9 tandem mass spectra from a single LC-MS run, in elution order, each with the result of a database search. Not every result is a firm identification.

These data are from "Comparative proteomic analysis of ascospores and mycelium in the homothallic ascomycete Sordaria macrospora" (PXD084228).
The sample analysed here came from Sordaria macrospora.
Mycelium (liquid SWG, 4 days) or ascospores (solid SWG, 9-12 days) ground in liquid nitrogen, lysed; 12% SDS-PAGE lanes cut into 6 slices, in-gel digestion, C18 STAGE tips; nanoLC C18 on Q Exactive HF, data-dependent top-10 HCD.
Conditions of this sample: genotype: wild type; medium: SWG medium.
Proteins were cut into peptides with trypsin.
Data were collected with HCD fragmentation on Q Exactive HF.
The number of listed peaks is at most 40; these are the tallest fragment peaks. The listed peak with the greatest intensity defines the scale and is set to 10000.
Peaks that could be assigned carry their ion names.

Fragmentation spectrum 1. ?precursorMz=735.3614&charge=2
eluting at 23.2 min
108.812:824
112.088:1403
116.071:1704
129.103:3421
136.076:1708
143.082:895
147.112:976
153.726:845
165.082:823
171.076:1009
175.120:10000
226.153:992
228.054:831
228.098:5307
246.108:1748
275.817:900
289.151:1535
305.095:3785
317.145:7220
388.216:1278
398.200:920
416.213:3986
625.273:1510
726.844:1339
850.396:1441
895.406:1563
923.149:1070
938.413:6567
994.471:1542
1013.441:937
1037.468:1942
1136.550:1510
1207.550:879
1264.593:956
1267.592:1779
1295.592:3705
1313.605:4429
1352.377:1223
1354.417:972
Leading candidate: not identified

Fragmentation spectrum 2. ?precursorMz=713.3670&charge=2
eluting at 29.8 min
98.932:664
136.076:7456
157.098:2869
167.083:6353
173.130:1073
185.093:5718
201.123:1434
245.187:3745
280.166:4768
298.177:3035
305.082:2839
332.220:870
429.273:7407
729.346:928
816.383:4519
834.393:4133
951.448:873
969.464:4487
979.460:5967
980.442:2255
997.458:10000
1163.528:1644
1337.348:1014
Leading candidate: no peptide assigned

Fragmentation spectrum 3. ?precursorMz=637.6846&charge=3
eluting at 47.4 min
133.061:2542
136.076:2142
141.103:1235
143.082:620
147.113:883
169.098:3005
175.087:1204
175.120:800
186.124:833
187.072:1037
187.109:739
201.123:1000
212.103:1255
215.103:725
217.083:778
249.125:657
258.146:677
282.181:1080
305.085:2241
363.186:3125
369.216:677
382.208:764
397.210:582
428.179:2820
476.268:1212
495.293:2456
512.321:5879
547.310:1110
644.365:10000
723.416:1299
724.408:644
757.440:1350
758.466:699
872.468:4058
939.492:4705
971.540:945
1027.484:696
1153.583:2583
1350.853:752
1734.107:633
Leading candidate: unknown

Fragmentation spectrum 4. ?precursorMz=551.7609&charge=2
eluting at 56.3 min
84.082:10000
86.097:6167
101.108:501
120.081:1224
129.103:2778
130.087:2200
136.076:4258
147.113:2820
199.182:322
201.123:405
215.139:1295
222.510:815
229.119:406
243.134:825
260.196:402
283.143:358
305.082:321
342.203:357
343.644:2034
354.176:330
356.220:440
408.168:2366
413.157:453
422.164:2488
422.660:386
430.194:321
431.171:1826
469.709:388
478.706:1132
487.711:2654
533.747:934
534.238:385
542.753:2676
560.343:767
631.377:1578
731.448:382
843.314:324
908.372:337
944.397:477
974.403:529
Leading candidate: no peptide assigned

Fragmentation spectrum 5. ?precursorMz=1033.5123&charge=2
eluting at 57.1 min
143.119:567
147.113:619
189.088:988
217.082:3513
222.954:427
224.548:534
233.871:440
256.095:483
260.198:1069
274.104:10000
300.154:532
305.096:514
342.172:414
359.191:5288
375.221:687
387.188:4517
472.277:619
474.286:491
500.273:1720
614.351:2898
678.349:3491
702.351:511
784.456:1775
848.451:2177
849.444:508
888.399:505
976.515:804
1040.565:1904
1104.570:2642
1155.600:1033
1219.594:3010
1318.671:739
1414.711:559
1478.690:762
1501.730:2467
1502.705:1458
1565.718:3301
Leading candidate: no confident match

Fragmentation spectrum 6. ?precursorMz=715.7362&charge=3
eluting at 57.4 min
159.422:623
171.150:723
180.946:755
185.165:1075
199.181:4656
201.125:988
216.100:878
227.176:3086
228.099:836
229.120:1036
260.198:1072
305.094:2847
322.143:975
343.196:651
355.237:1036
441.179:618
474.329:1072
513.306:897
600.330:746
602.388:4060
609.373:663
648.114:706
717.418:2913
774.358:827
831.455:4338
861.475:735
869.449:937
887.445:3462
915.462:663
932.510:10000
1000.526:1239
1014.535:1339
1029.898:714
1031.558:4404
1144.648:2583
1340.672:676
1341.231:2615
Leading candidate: unknown

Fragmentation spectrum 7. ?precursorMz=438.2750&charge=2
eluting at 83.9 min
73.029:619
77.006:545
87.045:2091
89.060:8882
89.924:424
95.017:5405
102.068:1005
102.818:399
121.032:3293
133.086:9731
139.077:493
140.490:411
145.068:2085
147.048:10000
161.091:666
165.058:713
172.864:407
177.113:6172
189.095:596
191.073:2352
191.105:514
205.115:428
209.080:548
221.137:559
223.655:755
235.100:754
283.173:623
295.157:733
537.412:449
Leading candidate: no reliable match

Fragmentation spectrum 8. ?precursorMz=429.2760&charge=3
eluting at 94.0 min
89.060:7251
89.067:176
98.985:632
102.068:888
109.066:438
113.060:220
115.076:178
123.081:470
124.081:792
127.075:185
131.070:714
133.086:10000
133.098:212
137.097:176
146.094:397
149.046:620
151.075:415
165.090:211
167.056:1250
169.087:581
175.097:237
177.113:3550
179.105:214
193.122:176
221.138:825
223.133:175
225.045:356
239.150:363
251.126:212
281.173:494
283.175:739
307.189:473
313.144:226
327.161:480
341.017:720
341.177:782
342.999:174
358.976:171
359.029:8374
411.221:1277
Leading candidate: not identified

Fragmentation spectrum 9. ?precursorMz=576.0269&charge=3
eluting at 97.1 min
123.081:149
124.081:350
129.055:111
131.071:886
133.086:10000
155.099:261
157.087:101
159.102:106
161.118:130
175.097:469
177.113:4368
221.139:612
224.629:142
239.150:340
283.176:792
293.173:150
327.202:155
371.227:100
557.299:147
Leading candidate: unknown